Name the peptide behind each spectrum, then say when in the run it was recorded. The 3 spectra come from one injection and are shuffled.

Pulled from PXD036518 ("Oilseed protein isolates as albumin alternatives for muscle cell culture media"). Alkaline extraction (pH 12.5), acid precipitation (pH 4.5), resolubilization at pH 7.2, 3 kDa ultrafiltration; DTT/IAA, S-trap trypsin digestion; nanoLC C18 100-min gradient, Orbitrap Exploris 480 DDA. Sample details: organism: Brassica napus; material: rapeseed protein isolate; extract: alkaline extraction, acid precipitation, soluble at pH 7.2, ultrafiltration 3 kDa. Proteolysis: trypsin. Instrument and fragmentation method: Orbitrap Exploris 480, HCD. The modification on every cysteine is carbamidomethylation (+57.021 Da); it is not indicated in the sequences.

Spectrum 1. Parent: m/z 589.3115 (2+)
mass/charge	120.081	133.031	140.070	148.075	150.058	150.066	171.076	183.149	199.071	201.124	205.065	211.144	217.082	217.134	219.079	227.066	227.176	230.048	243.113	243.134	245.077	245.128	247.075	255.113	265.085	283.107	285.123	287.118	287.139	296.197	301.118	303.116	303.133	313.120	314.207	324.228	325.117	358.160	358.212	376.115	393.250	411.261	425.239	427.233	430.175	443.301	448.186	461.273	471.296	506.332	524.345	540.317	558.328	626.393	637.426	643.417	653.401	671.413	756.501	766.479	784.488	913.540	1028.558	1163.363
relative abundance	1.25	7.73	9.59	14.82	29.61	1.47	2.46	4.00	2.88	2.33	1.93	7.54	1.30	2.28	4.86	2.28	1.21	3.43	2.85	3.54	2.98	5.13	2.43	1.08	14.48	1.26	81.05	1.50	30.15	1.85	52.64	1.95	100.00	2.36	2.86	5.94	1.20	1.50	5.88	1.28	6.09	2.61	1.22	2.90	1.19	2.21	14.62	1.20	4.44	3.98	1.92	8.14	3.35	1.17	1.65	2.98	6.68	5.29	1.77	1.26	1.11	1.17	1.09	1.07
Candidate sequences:
1. FPIISILEDM [0.99]
Peaks accounted for:
- Imm-F, 120.081
- y1, 150.058
- a2, 217.134
- b2, 245.128
- y2-H2O, 247.075
- y2, 265.085
- b3, 358.212
- y3-H2O, 376.115
- a4, 443.301
- b4, 471.296
- b5-H2O, 540.317
- b5, 558.328
- a6, 643.417
- b6-H2O, 653.401
- b6, 671.413
- a7, 756.501
- b7-H2O, 766.479
- b7, 784.488
- b8, 913.540
- b9, 1028.558
RT (min): 73.3

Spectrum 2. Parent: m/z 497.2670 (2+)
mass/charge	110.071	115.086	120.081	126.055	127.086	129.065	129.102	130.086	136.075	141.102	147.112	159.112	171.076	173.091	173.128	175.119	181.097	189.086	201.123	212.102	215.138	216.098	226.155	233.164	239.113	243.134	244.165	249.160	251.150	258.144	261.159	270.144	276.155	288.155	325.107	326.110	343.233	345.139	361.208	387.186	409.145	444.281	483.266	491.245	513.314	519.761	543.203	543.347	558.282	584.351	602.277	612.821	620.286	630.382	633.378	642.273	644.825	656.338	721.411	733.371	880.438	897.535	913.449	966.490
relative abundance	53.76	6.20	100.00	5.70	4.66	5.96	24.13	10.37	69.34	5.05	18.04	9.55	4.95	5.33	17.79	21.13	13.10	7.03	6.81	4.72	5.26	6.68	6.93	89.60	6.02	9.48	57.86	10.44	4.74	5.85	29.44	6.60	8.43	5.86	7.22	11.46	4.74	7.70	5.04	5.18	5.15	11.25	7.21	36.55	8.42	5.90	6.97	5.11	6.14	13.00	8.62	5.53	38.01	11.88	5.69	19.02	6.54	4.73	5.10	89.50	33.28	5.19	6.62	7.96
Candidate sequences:
1. LFLESQEK [0.99]
Peaks accounted for:
- Imm-F, 120.081
- y1-H2O, 129.102
- y1-NH3, 130.086
- y1, 147.112
- internal LE-CO, 215.138
- internal SQ, 216.098
- a2, 233.164
- internal LE, 243.134
- y2-H2O, 258.144
- b2, 261.159
- y2, 276.155
- internal ESQ, 345.139
- y3-NH3, 387.186
- y4, 491.245
- y5-H2O, 602.277
- y5, 620.286
- y6, 733.371
- y7, 880.438
RT (min): 39.8

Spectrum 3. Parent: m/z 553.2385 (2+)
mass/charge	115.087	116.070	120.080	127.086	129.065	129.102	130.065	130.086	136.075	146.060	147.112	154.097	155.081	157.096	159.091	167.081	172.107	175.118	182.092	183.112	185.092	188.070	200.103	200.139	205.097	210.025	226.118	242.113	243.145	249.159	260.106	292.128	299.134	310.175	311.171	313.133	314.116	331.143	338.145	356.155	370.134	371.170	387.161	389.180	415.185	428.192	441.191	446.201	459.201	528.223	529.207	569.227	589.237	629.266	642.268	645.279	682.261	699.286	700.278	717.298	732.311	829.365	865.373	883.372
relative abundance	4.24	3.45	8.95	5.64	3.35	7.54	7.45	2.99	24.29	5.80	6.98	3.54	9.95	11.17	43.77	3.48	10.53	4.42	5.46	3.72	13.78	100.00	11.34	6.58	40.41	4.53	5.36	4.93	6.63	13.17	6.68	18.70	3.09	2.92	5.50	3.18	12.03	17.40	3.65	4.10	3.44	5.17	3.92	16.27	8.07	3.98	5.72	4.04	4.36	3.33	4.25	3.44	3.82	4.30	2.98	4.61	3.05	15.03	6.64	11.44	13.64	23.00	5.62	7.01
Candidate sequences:
1. QAMQSGGGPSW [0.99]
Peaks accounted for:
- internal GP-CO, 127.086
- internal GP, 155.081
- internal PS-CO, 157.096
- Imm-W, 159.091
- internal PS-H2O, 167.081
- a2, 172.107
- b2-H2O, 182.092
- internal PS, 185.092
- b2, 200.103
- y1, 205.097
- internal GPS, 242.113
- internal MQ, 260.106
- y2, 292.128
- internal GGPS, 299.134
- b3-H2O, 313.133
- b3-NH3, 314.116
- b3, 331.143
- y3-H2O, 371.170
- y3, 389.180
- y4-H2O, 428.192
- b4-H2O, 441.191
- y4, 446.201
- b4, 459.201
- b5-H2O, 528.223
- b5-NH3, 529.207
- y7-H2O, 629.266
- b7-H2O, 642.268
- b8-H2O, 699.286
- b8, 717.298
- b10-H2O, 883.372
RT (min): 44.5